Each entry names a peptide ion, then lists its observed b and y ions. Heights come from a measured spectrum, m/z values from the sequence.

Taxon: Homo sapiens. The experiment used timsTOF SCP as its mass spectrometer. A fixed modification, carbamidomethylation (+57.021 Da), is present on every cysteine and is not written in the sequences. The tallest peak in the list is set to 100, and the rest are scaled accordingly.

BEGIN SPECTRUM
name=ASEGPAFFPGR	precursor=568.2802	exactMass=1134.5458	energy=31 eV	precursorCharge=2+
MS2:
232.140[31.9] y2
288.119[28.7] b3
329.193[60.6] y3
345.140[22.5] b4
442.193[30.6] b5
476.262[100.0] y4
513.230[39.4] b6
623.330[56.3] y5
660.299[17.9] b7
694.367[36.2] y6
791.420[71.0] y7
807.367[51.8] b8
848.441[83.4] y8
977.484[12.1] y9
END SPECTRUM

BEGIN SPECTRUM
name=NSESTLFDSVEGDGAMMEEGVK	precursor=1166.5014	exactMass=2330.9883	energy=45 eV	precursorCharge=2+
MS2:
303.203[100.0] y3
418.157[60.3] b4
432.245[58.0] y4
519.205[48.1] b5
561.288[76.3] y5
632.289[50.4] b6
692.328[46.6] y6
779.357[44.3] b7
823.369[84.7] y7
894.384[73.3] b8
951.427[62.6] y9
981.416[74.8] b9
1080.484[48.1] b10
1266.548[16.8] b12
1381.575[16.8] b13
END SPECTRUM

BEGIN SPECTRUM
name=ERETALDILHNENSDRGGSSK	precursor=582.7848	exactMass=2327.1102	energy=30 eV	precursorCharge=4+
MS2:
408.198[47.2] b7 2+
587.278[19.7] b5
644.287[100.0] y12 2+
700.829[36.3] y13 2+
706.348[34.2] y7
815.389[18.0] b7
928.473[14.8] b8
1041.557[13.7] b9
END SPECTRUM

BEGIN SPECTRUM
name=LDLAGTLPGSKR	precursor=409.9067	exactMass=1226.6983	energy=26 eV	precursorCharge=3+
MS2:
229.118[24.0] b2
272.664[23.3] y5 2+
303.214[18.8] y2
379.730[24.5] y7 2+
390.246[13.5] y3
408.240[22.0] y8 2+
413.239[11.4] b4
443.759[23.6] y9 2+
447.267[34.1] y4
470.261[17.2] b5
527.301[22.7] b11 2+
544.320[100.0] y5
557.814[37.5] y11 2+
657.404[36.6] y6
758.452[7.3] y7
815.473[25.4] y8
886.510[25.2] y9
END SPECTRUM

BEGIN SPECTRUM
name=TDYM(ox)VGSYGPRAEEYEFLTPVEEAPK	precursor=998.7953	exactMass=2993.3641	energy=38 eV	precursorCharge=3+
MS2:
573.288[100.0] y5
626.249[69.0] b5
769.409[57.8] y7
770.303[57.0] b7
786.835[78.2] b14 2+
870.457[34.5] y8
983.541[47.2] y9
1006.423[37.3] b17 2+
END SPECTRUM

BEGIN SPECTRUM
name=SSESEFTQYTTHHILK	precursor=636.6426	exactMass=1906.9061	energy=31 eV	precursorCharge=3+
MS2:
260.197[39.6] y2
304.114[17.7] b3
373.281[33.1] y3
425.251[33.1] y7 2+
506.782[35.0] y8 2+
510.340[52.3] y4
520.189[24.6] b5
570.812[100.0] y9 2+
621.336[88.9] y10 2+
647.399[63.9] y5
667.257[14.6] b6
694.870[45.0] y11 2+
748.446[28.9] y6
759.391[45.4] y12 2+
768.305[57.7] b7
802.907[64.2] y13 2+
849.494[28.5] y7
867.428[90.4] y14 2+
910.944[49.6] y15 2+
1012.557[24.6] y8
1140.616[23.1] y9
1241.664[3.5] y10
END SPECTRUM

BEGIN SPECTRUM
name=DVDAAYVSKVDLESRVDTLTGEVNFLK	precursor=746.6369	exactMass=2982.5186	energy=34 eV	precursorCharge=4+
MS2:
330.130[100.0] b3
407.265[18.3] y3
521.308[59.1] y4
620.377[49.3] y5
749.419[64.1] y6
806.441[93.0] y7
824.912[63.4] b15 2+
854.449[72.6] y15 2+
907.488[72.6] y8
1039.026[59.9] b19 2+
END SPECTRUM

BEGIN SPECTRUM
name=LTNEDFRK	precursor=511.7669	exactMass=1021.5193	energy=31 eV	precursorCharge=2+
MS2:
303.214[13.8] y2
329.182[30.1] b3
450.282[62.2] y3
458.225[12.0] b4
565.309[21.7] y4
694.352[38.5] y5
808.395[100.0] y6
876.421[12.0] b7
909.442[32.1] y7
END SPECTRUM

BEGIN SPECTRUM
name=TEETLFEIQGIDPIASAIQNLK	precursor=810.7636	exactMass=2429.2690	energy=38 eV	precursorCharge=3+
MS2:
360.140[92.1] b3
374.240[52.9] y3
461.188[100.0] b4
502.298[49.3] y4
574.272[75.7] b5
615.382[56.4] y5
686.420[48.6] y6
721.340[31.4] b6
773.452[41.4] y7
844.489[35.0] y8
850.383[55.0] b7
963.467[47.9] b8
1036.075[58.6] y19 2+
1054.625[62.8] y10
1091.526[38.6] b9
1148.547[38.6] b10
END SPECTRUM

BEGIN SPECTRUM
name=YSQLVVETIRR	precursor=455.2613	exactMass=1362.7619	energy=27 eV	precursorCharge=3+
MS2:
273.180[40.3] y4 2+
379.161[15.6] b3
387.235[13.1] y6 2+
436.769[47.1] y7 2+
444.304[21.5] y3
492.245[26.2] b4
493.311[32.8] y8 2+
545.352[16.3] y4
557.341[76.2] y9 2+
600.857[100.0] y10 2+
674.394[14.9] y5
773.463[25.8] y6
872.531[13.6] y7
END SPECTRUM

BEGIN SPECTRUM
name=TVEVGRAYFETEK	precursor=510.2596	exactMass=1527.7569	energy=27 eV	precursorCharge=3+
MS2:
330.166[6.7] b3
377.203[4.3] y3
486.256[11.2] b5
506.246[6.2] y4
550.772[17.3] y9 2+
600.306[14.3] y10 2+
642.357[15.6] b6
653.314[10.4] y5
664.828[100.0] y11 2+
713.394[13.0] b7
714.362[16.6] y12 2+
816.377[9.7] y6
876.457[6.4] b8
887.415[18.9] y7
1023.526[23.9] b9
END SPECTRUM

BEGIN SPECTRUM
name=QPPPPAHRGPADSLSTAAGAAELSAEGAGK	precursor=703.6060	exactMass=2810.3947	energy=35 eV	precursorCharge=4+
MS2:
275.171[43.2] y3
332.193[60.0] y4
461.235[53.6] y5
532.273[30.3] y6
619.305[74.9] y7
732.389[34.8] y8
754.884[68.4] b15 2+
840.926[41.9] b17 2+
861.431[67.7] y9
876.445[52.2] b18 2+
904.956[67.1] b19 2+
932.468[100.0] y10
1040.514[60.0] b22 2+
1060.527[5.8] y12
END SPECTRUM

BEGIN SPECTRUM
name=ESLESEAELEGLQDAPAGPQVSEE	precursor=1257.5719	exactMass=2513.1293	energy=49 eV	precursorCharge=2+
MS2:
459.209[100.0] b4
675.283[24.5] b6
746.320[44.6] b7
913.426[63.6] y9
984.463[45.5] y10
1099.490[39.1] y11
1227.549[47.3] y12
END SPECTRUM

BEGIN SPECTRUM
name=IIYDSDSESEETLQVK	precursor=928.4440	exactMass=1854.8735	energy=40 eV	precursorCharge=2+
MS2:
246.181[87.6] y2
374.240[69.0] y3
390.239[100.0] b3
487.324[41.6] y4
505.266[77.9] b4
717.414[86.7] y6
1149.563[62.0] y10
END SPECTRUM